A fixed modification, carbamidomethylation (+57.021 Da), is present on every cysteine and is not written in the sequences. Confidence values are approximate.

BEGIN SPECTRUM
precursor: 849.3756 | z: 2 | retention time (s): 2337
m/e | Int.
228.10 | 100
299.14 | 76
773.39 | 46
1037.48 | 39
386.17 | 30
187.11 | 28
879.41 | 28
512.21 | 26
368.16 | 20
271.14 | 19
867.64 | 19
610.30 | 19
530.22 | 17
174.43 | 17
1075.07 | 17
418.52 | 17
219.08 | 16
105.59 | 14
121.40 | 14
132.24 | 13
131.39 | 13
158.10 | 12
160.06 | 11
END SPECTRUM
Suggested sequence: [+42.0106]-ANASSGMSASDECKLK 90%
Calculated mass: 1696.7396 Da
Precursor mass error: -1.8 ppm
Bonds covered: 6 of 15
Observed mass: 1696.737 Da
Order not fixed by the main ion series: A1-N2, S5-G6, S8-A9, S10-K16
Peak identities: 228.10 is b2; 299.14 is b3; 1037.48 is y9; 386.17 is b4; 879.41 is y7; 512.21 is b6-H2O; 368.16 is b4-H2O; 271.14 is a3; 530.22 is b6; 219.08 is int(MS)

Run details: The analysed material came from Marchantia polymorpha. Streptavidin or Myc-Trap pulldown, on-bead trypsin digestion, stage-tip desalting; nanoLC C18 (EASY-nLC) coupled to Q Exactive (Plus), DDA Top10/Top15 HCD. Enzyme used for proteolysis: trypsin. Spectra were recorded on Q Exactive using HCD fragmentation.